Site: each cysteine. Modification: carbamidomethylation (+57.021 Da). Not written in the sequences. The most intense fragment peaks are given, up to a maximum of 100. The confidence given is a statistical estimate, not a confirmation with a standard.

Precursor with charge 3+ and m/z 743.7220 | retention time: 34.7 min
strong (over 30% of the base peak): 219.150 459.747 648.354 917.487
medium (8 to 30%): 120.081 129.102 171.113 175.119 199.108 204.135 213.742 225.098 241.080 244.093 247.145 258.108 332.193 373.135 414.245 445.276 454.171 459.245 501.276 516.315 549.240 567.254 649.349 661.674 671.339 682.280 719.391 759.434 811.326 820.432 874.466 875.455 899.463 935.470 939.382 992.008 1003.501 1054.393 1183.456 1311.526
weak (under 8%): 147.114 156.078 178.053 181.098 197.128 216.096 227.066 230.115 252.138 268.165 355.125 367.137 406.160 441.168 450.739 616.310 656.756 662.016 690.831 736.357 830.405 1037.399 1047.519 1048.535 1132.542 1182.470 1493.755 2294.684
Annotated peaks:
  147.114 y_1
  204.135 y_2
  332.193 y_4
  445.276 y_5
  516.315 y_6
  759.434 y_9
  874.466 y_10
  1003.501 y_11
  1132.542 y_12
  935.470 y_19++
  992.008 y_20++
  661.674 y_20+++
  247.145 b_2
  129.102 y_1-H2O
  219.150 a_2
  120.081 imm. F
Sequence: VFLGKHSLSQEEN[+0.9840]GSVAIGAGK, 99%
Modified residues: deamidation on N13 | Elemental formula: C97H157N27O33 | Monoisotopic mass: 2228.1437 Da | Precursor error: +0.2 ppm | Bonds covered: 11 of 21 | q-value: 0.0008

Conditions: The sample was taken from Danio rerio. Experimental condition: material: gastrointestinal tract. Proteins were cut into peptides with trypsin. Acquisition: HCD on Q Exactive HF.